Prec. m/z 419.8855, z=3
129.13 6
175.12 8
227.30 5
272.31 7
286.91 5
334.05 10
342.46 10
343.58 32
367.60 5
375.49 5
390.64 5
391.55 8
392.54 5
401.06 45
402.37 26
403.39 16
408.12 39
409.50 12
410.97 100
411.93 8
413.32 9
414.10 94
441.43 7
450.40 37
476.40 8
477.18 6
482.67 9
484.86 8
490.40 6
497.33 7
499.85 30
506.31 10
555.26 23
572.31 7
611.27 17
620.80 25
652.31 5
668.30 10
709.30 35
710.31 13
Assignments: 175.12 -> y1; 272.31 -> y2; 572.31 -> y4; 401.06 -> y6^2; 450.40 -> y7^2; 499.85 -> y8^2; 484.86 -> b8-18^2; 343.58 -> y5^2 or b6^2; 555.26 -> y4-17 or b5-18; 668.30 -> b6-18 or y5-17; 414.10 -> p-18^3
Plausible peptides:
1. QMVVDIYHPR, 0.99
Precursor error: +0.9 ppm
Matched intensity: 42%
Bonds covered: 6 of 9
Protein's organism: Bemisia tabaci

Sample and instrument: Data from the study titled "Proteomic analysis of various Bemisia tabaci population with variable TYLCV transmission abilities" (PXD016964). Sample origin: Bemisia tabaci. Experimental condition: material: whole adult insects; medium: cotton seedlings. The protease used was trypsin. Which instrument? LTQ Orbitrap Velos. Low-resolution MS/MS; allow 0.5 m/z on fragment masses.